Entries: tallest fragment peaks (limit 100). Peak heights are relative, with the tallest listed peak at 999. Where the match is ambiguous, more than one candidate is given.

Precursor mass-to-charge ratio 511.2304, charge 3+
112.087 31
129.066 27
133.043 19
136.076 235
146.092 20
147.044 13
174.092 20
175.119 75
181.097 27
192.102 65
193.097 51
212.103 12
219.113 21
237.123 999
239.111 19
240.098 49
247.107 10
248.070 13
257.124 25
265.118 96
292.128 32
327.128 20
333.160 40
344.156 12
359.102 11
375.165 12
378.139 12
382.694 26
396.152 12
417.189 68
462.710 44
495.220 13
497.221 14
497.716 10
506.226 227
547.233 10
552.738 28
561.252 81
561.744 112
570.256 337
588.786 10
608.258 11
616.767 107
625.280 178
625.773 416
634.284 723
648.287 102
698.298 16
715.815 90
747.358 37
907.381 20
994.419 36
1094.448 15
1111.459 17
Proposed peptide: TYQQSC[Carbamidomethyl]VSSC[Carbamidomethyl]RR - near certain, 99%
Theoretical neutral mass: 1530.6667 Da; Mass error: +1.7 ppm; Cleavages seen: 8 of 11; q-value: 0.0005; Protein match: Keratin-associated protein 11-1 (KRTAP11-1, Q8IUC1); Position in protein: 150-161; Neutral mass: 1530.669 Da; Stretches of unproven order: S8-R11
Identified fragments:
- 112.087: immonium R-NH3
- 133.043: immonium C(cam)
- 136.076: immonium Y
- 175.119: y1
- 237.123: a2
- 247.107: b2-H2O
- 248.070: int. SC[Carbamidomethyl]
- 257.124: int. QQ
- 265.118: b2
- 292.128: int. YQ
- 333.160: y5++
- 344.156: int. QQS
- 375.165: b3-H2O
- 382.694: y6++
- 462.710: y7++
- 497.221: y8-H2O++
- 497.716: y8-NH3++
- 506.226: y8++
- 561.252: y4-NH3
- 561.744: y9-NH3++
- 570.256: y9++
- 625.280: y10-H2O++
- 625.773: y10-NH3++
- 634.284: y10++
- 648.287: y5-NH3
- 715.815: y11++
- 747.358: y6-NH3
- 907.381: y7-NH3
- 994.419: y8-NH3

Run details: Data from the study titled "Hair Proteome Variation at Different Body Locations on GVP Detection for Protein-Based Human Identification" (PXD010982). The sample was sourced from Homo sapiens. Single hairs solubilised by ultrasonication in DTT/ammonium bicarbonate/sodium dodecanoate, alkylated, detergent removed by ethyl acetate extraction, spin-filter concentrated, trypsin digested; nano-LC C18 107-min gradient, Q Exactive Plus, positive mode, data-dependent top-10 HCD. Sample conditions: material: hair. Proteins were cut into peptides with trypsin. Fragmentation: HCD.